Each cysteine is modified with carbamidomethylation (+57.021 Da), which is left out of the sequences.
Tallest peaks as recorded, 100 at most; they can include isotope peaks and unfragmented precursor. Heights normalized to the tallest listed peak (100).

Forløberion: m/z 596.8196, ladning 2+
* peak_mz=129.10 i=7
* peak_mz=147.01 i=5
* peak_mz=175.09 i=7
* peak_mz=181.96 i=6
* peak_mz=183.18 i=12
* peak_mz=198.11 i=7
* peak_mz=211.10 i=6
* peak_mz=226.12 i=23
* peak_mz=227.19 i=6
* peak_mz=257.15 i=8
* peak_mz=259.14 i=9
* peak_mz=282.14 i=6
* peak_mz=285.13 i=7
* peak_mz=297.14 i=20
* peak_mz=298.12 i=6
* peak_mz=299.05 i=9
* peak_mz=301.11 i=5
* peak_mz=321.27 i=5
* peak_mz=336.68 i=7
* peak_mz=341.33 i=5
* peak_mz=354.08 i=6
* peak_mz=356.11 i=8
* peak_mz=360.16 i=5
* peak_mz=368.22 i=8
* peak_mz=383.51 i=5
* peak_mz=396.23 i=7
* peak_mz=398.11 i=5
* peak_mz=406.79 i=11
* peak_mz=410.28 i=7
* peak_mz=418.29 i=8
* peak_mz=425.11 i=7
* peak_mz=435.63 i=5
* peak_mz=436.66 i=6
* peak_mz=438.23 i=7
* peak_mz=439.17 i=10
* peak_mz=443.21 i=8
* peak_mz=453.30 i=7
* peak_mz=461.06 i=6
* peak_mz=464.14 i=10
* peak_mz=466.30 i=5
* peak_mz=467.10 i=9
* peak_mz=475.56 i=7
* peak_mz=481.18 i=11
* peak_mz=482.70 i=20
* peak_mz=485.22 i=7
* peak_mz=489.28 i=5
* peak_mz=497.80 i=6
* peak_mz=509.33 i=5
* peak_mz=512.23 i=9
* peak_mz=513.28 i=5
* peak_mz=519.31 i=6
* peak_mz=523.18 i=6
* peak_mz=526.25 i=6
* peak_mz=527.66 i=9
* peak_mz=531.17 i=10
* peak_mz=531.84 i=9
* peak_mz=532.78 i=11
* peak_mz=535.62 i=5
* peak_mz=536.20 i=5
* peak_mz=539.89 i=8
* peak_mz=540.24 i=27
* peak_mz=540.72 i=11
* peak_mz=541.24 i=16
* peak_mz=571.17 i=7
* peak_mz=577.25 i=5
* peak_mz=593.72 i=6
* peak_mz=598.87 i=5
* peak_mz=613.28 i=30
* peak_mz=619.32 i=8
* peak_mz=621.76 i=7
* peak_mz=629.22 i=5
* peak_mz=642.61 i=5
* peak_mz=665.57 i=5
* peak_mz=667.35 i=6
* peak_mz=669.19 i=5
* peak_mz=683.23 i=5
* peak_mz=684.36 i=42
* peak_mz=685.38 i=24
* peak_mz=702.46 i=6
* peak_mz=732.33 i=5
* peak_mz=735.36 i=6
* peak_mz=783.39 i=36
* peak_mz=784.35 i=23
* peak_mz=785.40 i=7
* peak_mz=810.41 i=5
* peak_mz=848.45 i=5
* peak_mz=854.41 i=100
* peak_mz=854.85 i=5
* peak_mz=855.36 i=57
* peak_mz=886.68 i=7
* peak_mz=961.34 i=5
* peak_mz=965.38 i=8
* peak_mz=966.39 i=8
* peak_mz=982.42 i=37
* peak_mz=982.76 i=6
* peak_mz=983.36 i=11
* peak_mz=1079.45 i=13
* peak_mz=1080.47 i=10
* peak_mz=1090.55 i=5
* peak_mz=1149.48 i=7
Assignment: IPQAVATSSYR
Confidence: 99%
Modified residues: none | Molecular formula: C52H85N15O17 | Theoretical neutral mass: 1191.6248 Da | Precursor error: -0.1 ppm | Explained intensity: 40% | Bonds covered: 9 of 10 | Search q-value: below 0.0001 | Protein match: HAD-superfamily hydrolase, subfamily IA, variant 3 (Tery_0680, Q118F7) | Residues: 106-116 | Protein's organism: Trichodesmium erythraeum
Fragment ions: 854.41 (y8+), 684.36 (y6+), 982.42 (y9+), 783.39 (y7+), 613.28 (y5+), 540.24 (y10++), 685.38 (y6+ 13C), 784.35 (y7+ 13C), 482.70 (y9-H2O++), 1079.45 (y10+), 183.18 (a2+), 1080.47 (y10+ 13C), 512.23 (y4+), 425.11 (y3+), 410.28 (b4+), 175.09 (y1+), 211.10 (b2+), 667.35 (y6-NH3+), 509.33 (b5+)

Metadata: In terms of species, the sample is from Trichodesmium erythraeum IMS101. Conditions of this sample: strain: IMS101. The proteins were cleaved with trypsin. Recorded on Orbitrap Fusion. Fragment masses are of low resolution, good to about 0.5 m/z.